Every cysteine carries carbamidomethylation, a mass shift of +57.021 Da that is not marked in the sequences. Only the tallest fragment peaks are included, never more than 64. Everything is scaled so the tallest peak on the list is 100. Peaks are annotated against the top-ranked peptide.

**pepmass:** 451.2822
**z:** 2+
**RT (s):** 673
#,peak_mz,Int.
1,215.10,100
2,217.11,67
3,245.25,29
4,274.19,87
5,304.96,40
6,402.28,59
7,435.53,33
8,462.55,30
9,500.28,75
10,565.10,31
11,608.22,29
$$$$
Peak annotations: 402.28 y3; 500.28 b4
Peptide: RLTEVRK
Probability: 0.60
Next best: none

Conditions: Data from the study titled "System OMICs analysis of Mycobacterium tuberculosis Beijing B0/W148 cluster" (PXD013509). The sample derives from Mycobacterium tuberculosis. Proteins were proteolysed with trypsin. The instrument used was Q Exactive.